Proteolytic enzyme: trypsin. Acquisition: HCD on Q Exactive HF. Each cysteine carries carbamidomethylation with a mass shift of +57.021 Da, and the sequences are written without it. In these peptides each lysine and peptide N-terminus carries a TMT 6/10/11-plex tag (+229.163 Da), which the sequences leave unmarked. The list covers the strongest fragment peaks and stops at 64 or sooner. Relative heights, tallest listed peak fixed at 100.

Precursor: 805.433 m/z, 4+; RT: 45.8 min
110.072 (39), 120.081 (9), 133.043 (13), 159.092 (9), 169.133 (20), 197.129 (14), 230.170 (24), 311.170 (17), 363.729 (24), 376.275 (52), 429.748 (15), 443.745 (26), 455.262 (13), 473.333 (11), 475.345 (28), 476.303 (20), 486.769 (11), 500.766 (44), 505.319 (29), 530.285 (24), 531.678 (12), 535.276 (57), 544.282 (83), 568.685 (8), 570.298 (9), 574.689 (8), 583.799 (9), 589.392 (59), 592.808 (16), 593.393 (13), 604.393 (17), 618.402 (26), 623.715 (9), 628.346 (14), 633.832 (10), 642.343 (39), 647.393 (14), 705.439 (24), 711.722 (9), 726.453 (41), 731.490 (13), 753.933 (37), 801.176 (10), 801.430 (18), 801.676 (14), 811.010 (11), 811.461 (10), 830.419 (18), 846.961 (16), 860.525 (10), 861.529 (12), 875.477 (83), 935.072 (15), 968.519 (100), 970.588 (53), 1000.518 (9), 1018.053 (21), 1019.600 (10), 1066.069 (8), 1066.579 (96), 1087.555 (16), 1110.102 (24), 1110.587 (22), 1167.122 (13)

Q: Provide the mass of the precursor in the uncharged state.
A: The neutral mass is 3217.703 Da, from (m/z − 1.00728) × 4.

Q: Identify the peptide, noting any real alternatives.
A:
#1 FVIHCNSPVWGADKCEELLEK, probability 99%

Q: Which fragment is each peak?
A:
110.072 → immonium H
120.081 → immonium F
133.043 → immonium C(cam)
159.092 → immonium W
169.133 → internal PV-CO
197.129 → internal PV
230.170 → tag ion
363.729 → b4++
376.275 → y1+
443.745 → b5++
476.303 → b2+
500.766 → b6++
505.319 → y2+
535.276 → b7-H2O++
544.282 → b7++
583.799 → b8-H2O++
589.392 → b3+
592.808 → b8++
618.402 → y3+
633.832 → b9-NH3++
642.343 → b9++
726.453 → b4+
731.490 → y4+
753.933 → y8++
801.176 → parent-NH3++++
801.430 → parent-NH3++++ iso1
801.676 → parent-NH3++++ iso2
846.961 → y10++
860.525 → y5+
875.477 → y11++
968.519 → y12++
1000.518 → b6+
1018.053 → y13++
1066.579 → y14++
1087.555 → b7+
1110.102 → y15++
1167.122 → y16++